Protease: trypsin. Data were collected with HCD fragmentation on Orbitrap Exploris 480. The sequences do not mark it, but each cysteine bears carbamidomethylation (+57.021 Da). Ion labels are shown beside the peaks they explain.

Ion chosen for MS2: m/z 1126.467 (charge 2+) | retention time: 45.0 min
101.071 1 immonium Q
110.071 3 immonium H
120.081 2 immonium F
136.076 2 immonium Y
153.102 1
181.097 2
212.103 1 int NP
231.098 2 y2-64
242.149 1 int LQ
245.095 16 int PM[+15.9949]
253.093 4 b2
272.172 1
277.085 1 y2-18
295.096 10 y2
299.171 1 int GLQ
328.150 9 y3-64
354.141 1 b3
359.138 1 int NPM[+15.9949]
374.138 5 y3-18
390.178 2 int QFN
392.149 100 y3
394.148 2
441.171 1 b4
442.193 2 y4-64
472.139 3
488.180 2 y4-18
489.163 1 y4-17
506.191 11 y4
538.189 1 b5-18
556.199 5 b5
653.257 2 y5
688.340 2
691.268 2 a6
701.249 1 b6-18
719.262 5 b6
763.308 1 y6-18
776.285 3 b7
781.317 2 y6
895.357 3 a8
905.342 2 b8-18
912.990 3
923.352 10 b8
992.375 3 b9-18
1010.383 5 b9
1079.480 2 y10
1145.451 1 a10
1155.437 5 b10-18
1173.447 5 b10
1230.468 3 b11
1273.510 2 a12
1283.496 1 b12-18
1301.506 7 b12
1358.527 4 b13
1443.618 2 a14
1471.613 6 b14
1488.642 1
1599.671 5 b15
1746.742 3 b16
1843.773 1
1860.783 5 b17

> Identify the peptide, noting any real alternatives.
HDTSDYGFSYGAGLQFNPM[+15.9949]E [0.99]

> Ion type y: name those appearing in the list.
y2, y3, y4, y5, y6 and y10.

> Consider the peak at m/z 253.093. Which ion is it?
The identity of the m/z 253.093 peak is b2: the first 2 residues (HD), charge 1+.

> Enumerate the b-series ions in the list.
b2, b3, b4, b5, b6, b7, b8, b9, b10, b11, b12, b13, b14, b15, b16 and b17.